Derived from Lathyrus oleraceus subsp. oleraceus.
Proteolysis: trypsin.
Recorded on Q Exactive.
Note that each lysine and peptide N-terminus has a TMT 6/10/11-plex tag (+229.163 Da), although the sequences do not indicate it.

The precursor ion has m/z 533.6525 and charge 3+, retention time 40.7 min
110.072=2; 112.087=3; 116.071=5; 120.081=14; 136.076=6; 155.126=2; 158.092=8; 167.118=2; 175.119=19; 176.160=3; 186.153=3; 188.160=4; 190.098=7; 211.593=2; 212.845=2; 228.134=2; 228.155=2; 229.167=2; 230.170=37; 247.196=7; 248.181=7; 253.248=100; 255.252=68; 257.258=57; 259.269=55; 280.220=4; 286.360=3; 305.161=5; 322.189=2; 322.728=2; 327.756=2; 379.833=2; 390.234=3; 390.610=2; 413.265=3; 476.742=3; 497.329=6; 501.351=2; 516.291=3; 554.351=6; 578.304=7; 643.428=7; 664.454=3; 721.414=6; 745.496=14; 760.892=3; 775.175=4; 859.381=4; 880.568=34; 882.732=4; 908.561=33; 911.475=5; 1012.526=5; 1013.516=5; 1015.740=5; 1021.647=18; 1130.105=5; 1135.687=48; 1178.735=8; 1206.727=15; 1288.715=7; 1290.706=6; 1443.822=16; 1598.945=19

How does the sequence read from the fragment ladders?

For the precursor at m/z 533.6525 in charge state 3+, the neutral mass is 1597.936 Da.

Series: y; read from: C-terminus; start: water plus a proton (19.018):
y1 175.119: +156.101 = R
y2 322.189: +147.070 = F
y(n) 578.304: +256.115 = maybe Q + Q
y(n) 911.475: +333.171 = a gap, left open
y(n) 1012.526: +101.051 = T
MH+ minus the last y ion: 586.42 = K(+229.16) with the terminal +229.16

Take a proton (1.007) as the start and read the b series from the N-terminus:
b(n) 745.496: +744.489 = a gap, left open
b(n) 908.561: +163.065 = Y
b(n) 1021.647: +113.086 = L/I
b(n) 1135.687: +114.040 = N
b(n) 1206.727: +71.040 = A
The last b ion falls 374.21 short of MH+ minus water, which corresponds to a gap, left open

Across the two ladders, b 745.496 to the complement of y 911.475: 57.02 = G
Across the two ladders, b 1206.727 to the complement of y 322.189: 71.03 = A

Peptide matched to the spectrum: KTGYINAAFR, computed mass 1597.935 Da. These steps cannot tell L from I.

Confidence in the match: firm, 99%
What each peak is: Imm-R-NH3 = 112.087, Imm-F = 120.081, Imm-Y = 136.076, y1-NH3 = 158.092, y1 = 175.119, intact tag = 230.170, y2-NH3 = 305.161, y2 = 322.189, y5 = 578.304, b3 = 745.496, a4 = 880.568, b4 = 908.561, y8 = 911.475, y9 = 1012.526, b5 = 1021.647, b6 = 1135.687, a7 = 1178.735, b7 = 1206.727, prec = 1598.945